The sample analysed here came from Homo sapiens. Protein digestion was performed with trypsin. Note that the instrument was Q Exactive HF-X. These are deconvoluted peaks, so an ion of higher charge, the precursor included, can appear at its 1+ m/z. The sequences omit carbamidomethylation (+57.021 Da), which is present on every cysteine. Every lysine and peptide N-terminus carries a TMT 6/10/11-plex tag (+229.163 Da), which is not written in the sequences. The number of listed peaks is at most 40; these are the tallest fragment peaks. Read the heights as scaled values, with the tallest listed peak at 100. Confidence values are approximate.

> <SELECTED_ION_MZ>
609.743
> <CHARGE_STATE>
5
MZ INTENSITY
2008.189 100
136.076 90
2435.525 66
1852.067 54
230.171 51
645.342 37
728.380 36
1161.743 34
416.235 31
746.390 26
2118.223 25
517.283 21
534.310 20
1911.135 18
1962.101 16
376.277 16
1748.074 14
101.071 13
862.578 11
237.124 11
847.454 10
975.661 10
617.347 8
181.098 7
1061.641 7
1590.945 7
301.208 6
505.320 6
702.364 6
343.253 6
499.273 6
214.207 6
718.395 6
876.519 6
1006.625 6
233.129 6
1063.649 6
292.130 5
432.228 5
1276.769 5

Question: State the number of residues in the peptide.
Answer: Length: 17 residues.

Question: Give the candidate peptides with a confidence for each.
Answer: ADTQTYQPYNKDWIKEK, probability 99%

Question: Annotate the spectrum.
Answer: y10 (2008.19), immonium Y (136.08), whole tag (230.17), b4 (645.34), b5-H2O (728.38), y5 (1161.74), b2 (416.24), b5 (746.39), y11-H2O (2118.22), b3 (517.28), y9 (1911.14), y1 (376.28), y8 (1748.07), immonium Q (101.07), y3 (862.58), internal PYNKD (847.45), y4 (975.66), a4 (617.35), b1 (301.21), y2 (505.32), b3-H2O (499.27), a5 (718.40), internal YQ (292.13), y6 (1276.77)

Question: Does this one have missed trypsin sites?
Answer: 2 in total, after K11 and K15.

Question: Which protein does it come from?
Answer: Enhancer of rudimentary homolog (ERH, P84090), residues 74 to 90.